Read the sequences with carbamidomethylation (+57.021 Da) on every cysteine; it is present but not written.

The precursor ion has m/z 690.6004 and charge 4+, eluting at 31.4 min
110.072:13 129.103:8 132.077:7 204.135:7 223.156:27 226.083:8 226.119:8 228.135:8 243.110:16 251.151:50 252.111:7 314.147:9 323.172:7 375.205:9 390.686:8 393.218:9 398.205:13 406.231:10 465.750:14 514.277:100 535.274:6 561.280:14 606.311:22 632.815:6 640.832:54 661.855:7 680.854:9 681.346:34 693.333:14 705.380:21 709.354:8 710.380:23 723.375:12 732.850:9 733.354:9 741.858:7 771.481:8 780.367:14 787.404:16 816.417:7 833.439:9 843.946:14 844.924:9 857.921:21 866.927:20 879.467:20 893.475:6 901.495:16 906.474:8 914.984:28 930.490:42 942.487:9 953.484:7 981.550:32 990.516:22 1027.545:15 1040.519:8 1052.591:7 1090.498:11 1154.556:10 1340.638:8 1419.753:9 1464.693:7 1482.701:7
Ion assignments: 110.072 (Imm-H), 129.103 (y1-H2O), 204.135 (y2), 223.156 (a2), 226.119 (PQ internal), 228.135 (QV internal), 251.151 (b2), 323.172 (PPQ internal), 390.686 (b8++), 406.231 (y4), 465.750 (y9++), 514.277 (y10++), 535.274 (y5), 561.280 (b6-H2O), 606.311 (y6), 661.855 (y13++), 693.333 (b7), 705.380 (y7), 710.380 (y14++), 780.367 (b8), 816.417 (y8-NH3), 833.439 (y8), 857.921 (b18-H2O++), 866.927 (b18++), 906.474 (y18++), 930.490 (y9), 990.516 (y20++), 1027.545 (y10), 1340.638 (b14), 1419.753 (y14)
Match: HLPGSSNSPASAPHPPPTPPQVAETTGK (confidence 0.99)
Explained intensity: 55%
Source protein: Cyclin-J-like protein (CCNJL, Q8IV13)
Stretches of unproven order: H1-L2, P3-N7, P9-A10, S11-H14, P16-T18, G27-K28

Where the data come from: The sample material stems from Homo sapiens. The fragments were produced by HCD.